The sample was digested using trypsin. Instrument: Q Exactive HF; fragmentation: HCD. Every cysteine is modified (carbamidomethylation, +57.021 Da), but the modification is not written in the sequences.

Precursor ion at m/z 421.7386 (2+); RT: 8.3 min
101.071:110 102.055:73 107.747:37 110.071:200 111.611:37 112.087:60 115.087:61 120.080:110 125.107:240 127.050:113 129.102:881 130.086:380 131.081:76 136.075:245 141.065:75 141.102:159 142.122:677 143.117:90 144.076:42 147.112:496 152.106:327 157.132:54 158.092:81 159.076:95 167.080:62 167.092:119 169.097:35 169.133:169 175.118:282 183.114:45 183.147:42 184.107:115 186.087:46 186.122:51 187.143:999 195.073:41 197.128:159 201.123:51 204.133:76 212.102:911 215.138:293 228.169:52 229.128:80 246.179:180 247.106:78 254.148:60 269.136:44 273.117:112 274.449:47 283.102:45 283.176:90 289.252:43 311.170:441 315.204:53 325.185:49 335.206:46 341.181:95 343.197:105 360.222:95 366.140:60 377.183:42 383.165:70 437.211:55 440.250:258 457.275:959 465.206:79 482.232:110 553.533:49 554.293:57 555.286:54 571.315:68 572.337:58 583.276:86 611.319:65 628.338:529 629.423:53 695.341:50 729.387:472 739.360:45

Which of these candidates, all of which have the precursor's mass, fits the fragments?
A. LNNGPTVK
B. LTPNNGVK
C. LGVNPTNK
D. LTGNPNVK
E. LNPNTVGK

Answer: D, LTGNPNVK. The counts of b and y ions that match are 3 for A, 5 for B, 2 for C, 8 for D and 4 for E.

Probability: 99%
Fragment ions: y(1)-H2O at 129.102 | y(1)-NH3 at 130.086 | y(1) at 147.112 | a(2) at 187.143 | b(2)-H2O at 197.128 | b(2) at 215.138 | y(2)-H2O at 228.169 | y(2) at 246.179 | b(3)-H2O at 254.148 | int TGN at 273.117 | int PNV at 311.170 | y(3)-NH3 at 343.197 | y(3) at 360.222 | int GNPN at 383.165 | y(4)-NH3 at 440.250 | y(4) at 457.275 | y(5)-NH3 at 554.293 | y(5) at 571.315 | y(6) at 628.338 | y(7) at 729.387